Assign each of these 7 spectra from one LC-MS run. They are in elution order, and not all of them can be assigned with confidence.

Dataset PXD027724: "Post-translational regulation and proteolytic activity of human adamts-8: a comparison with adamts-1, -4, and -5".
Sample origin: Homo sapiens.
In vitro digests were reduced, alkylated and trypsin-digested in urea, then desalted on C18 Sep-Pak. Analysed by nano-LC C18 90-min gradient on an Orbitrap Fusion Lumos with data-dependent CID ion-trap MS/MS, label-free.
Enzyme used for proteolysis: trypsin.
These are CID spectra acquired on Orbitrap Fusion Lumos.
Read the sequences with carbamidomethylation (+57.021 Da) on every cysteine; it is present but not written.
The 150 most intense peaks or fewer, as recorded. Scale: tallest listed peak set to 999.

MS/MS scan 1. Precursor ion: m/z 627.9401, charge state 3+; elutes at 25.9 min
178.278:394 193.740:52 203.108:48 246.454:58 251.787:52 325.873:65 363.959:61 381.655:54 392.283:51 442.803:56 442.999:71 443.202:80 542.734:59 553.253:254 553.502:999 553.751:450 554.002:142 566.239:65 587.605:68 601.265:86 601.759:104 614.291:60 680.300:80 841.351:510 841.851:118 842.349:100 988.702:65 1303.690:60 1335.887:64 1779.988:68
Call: TVECRDPSGQ(deam)ASATCNK
Certainty: 0.30
Fragment annotation: 680.300 is y6; 841.351 is y15(2+); 566.239 is b10(2+); 601.759 is b11(2+); 841.851 is y15(2+)+i; 842.349 is y15(2+)+2i

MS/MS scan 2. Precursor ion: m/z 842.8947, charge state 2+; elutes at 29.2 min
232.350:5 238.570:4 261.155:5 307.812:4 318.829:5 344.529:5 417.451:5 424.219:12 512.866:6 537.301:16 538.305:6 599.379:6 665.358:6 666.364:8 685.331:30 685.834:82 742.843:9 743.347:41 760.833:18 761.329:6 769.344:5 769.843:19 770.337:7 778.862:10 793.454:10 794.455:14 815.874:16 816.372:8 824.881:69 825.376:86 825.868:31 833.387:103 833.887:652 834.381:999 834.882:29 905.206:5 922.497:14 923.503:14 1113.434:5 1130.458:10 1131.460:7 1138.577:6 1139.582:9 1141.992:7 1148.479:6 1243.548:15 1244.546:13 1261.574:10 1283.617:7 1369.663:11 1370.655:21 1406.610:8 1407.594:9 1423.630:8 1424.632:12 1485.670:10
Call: QADSGSSEEKQLYNK as its M+1 isotope
Certainty: 0.90
Elemental formula: C69H110N20O29
Fragment annotation: 261.155 is y2; 424.219 is y3; 537.301 is y4; 665.358 is y5; 793.454 is y6; 922.497 is y7; 1138.577 is y9; 1369.663 is y12; 685.331 is y12(2+); 742.843 is y13(2+); 1423.630 is b13; 769.344 is b14(2+); 769.843 is y14-17(2+); 1130.458 is b11-17; 1243.548 is b12-17; 1406.610 is b13-17; 760.833 is b14-17(2+); 833.387 is precursor-18(2+); 833.887 is precursor-17(2+); 538.305 is y4+i; 666.364 is y5+i; 685.834 is y12(2+)+i; 743.347 is y13(2+)+i; 761.329 is b14-17(2+)+i; 794.455 is y6+i; 834.381 is precursor-17(2+)+i; 834.882 is precursor-17(2+)+2i; 923.503 is y7+i; 1131.460 is b11-17+i; 1139.582 is y9+i; 1244.546 is b12-17+i; 1370.655 is y12+i; 1424.632 is b13+i

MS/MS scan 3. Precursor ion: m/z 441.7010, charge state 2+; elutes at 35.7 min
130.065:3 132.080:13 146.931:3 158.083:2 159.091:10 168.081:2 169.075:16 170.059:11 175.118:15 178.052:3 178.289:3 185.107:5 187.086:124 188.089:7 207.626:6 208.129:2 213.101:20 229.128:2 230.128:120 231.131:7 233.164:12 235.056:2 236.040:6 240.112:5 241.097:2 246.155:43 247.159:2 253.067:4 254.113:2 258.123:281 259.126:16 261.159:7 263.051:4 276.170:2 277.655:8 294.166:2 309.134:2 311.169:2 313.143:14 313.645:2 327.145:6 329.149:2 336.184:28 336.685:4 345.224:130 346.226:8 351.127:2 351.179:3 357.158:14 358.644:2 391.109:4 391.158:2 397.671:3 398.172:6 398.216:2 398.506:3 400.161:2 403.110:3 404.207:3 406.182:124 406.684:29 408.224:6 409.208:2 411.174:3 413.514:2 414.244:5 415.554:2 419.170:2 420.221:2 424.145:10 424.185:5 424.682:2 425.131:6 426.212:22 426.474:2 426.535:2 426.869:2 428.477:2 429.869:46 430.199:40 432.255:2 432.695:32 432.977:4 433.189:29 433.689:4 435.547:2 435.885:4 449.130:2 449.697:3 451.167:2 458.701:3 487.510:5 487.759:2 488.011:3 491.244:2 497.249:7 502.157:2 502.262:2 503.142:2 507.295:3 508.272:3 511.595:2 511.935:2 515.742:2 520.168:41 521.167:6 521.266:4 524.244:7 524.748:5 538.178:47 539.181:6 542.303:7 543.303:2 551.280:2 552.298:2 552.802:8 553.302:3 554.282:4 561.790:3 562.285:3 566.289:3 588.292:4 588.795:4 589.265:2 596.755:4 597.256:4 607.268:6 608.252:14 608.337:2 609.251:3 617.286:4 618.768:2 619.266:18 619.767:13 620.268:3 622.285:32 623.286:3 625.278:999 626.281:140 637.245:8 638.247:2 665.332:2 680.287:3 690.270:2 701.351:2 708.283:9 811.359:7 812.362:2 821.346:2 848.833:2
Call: EQYSEAR
Certainty: 0.25
Fragment annotation: 175.118 is y1; 246.155 is y2; 637.245 is b5; 708.283 is b6; 229.128 is y2-17; 690.270 is b6-18; 609.251 is a5; 680.287 is a6; 432.695 is precursor-18(2+); 433.189 is precursor-17(2+); 247.159 is y2+i; 433.689 is precursor-17(2+)+i; 638.247 is b5+i

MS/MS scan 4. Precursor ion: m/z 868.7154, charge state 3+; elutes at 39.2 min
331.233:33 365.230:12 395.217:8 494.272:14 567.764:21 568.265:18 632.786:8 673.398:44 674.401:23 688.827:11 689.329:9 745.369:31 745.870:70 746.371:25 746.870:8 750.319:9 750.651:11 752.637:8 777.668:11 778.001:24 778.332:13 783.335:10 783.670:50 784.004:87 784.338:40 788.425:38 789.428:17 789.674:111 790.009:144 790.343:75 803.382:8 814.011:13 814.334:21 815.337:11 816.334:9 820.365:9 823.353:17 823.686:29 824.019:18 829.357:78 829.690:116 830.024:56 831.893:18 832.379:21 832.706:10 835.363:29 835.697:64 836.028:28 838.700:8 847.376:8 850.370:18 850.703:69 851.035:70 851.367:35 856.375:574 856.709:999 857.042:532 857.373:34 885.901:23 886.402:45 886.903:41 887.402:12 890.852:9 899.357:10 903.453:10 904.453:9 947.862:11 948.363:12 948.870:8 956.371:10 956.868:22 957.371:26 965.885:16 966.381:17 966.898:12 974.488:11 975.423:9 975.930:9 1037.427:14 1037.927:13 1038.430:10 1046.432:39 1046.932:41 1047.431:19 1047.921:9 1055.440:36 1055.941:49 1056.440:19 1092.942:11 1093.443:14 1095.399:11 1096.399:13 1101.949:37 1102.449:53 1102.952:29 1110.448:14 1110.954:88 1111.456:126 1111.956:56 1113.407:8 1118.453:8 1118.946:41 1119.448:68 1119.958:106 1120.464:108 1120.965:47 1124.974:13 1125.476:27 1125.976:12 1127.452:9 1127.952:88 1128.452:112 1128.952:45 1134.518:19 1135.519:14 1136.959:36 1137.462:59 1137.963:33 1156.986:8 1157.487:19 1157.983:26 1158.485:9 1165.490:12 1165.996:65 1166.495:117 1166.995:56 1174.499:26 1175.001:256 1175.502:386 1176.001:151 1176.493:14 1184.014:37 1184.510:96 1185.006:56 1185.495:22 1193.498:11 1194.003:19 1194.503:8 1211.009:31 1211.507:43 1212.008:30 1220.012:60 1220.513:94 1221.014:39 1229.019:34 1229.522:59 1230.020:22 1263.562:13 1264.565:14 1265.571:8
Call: no reliable match

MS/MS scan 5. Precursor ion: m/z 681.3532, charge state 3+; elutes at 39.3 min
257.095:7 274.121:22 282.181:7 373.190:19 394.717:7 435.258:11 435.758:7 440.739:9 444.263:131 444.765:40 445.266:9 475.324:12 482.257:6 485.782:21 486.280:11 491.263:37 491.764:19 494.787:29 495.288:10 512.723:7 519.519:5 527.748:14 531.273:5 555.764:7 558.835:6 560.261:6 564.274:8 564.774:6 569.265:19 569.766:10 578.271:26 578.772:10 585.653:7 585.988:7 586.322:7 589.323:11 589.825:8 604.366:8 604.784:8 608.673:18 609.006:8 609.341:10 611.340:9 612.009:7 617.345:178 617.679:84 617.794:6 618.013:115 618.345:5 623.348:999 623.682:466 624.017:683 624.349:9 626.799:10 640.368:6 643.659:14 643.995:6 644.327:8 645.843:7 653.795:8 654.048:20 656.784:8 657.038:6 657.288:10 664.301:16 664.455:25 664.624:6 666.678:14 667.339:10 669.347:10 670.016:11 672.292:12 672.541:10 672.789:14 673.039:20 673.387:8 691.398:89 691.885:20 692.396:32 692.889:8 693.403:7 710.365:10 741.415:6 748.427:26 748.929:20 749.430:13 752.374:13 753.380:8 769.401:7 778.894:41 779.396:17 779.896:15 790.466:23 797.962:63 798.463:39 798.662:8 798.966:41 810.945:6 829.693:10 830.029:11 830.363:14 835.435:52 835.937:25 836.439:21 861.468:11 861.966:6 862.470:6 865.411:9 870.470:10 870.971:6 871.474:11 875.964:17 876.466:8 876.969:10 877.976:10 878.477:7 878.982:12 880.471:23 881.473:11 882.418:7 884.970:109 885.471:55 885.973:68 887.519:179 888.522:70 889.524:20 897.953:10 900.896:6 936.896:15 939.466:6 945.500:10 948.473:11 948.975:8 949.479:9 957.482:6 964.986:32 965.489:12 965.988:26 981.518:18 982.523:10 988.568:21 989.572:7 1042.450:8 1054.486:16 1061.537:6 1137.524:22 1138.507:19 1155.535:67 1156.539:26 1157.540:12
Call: unidentified

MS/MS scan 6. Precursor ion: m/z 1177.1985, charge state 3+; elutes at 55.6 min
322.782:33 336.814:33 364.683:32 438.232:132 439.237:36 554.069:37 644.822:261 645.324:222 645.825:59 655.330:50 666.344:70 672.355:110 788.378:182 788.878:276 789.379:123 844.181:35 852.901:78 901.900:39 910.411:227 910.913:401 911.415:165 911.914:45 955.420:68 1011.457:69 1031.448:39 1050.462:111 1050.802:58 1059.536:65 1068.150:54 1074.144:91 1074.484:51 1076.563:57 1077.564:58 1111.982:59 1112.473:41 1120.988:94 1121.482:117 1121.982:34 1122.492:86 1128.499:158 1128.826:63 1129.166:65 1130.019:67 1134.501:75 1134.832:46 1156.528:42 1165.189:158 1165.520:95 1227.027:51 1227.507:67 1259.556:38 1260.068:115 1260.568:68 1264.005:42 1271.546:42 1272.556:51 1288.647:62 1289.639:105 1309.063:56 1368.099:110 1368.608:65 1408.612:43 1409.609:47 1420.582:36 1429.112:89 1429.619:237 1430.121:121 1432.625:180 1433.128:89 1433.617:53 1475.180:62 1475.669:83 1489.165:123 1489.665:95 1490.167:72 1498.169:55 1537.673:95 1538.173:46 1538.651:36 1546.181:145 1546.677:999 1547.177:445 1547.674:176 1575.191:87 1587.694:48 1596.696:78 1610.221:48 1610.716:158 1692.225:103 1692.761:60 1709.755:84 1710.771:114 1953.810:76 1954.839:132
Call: no peptide assigned

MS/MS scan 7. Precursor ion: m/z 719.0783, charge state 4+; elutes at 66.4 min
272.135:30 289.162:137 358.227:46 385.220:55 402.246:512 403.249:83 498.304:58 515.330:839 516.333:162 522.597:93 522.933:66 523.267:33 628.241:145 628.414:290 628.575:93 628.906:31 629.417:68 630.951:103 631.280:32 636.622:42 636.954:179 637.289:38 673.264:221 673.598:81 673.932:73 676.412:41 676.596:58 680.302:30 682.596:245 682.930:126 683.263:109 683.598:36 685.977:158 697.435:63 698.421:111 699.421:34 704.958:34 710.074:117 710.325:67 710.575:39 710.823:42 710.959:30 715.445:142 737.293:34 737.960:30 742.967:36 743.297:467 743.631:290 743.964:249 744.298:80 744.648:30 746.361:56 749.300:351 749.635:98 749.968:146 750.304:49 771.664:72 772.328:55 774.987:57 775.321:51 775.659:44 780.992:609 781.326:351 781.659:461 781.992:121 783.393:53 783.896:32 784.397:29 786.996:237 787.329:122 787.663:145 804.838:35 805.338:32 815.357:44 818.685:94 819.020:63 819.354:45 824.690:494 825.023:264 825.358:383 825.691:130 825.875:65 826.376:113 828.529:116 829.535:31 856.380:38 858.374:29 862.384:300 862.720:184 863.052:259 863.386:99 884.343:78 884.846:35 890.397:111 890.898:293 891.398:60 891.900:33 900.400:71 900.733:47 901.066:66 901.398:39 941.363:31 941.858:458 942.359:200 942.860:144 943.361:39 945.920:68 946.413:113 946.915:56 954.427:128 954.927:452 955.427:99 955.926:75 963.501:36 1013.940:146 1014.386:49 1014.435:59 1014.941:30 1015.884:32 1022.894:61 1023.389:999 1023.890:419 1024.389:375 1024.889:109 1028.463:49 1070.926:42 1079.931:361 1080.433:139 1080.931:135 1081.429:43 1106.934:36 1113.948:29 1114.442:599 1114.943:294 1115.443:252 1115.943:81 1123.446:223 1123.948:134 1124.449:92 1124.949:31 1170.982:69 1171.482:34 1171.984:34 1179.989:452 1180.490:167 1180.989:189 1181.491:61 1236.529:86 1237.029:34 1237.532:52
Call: no reliable match